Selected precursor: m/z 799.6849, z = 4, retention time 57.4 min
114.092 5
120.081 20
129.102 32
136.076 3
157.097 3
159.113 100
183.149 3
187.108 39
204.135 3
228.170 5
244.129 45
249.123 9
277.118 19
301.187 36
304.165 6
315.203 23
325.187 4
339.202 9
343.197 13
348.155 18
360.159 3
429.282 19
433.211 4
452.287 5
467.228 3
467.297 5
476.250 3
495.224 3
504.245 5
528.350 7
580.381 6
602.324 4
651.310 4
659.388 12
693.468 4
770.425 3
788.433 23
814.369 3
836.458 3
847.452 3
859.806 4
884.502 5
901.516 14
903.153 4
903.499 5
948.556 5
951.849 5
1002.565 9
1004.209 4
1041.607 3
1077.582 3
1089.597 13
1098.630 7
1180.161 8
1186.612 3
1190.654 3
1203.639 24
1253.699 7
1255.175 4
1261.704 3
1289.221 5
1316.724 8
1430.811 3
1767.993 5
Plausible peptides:
1. SVGVFEAFYNSVKPIQIINSTIEMVKPGK	0.99
Elemental formula: C147H235N35O42S | Error: +1.7 ppm | Matched intensity: 89% | Bonds covered: 21 of 28 | Taxon: Homo sapiens | Precursor neutral mass: 3194.710 Da
Ions assigned: 120.08: Imm-F, 129.10: y1-H2O, 136.08: Imm-Y, 157.10: internal VG, 159.11: a2, 187.11: b2, 204.14: y2, 228.17: internal VK, 244.13: b3, 249.12: internal FE-CO, 277.12: internal FE, 301.19: y3, 304.17: internal GVF, 315.20: a4, 325.19: b4-H2O, 339.20: internal PIQ, 343.20: b4, 348.16: internal FEA, 360.16: internal EMV, 429.28: y4, 433.21: internal GVFE, 452.29: internal PIQI, 467.30: internal KPIQ, 495.22: internal FEAF, 528.35: y5, 602.32: y11(2+), 659.39: y6, 770.43: y7-H2O, 788.43: y7, 859.81: y23(3+), 884.50: y16(2+), 901.52: y8, 948.56: y17(2+), 951.85: y25(3+), 1002.57: y9, 1041.61: y19(2+), 1089.60: y10, 1098.63: y20(2+), 1180.16: y21(2+), 1186.61: y11-NH3, 1203.64: y11, 1253.70: y22(2+), 1316.72: y12, 1767.99: y16

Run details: Sample from Homo sapiens. The peptides result from digestion with trypsin. Fragmentation: HCD.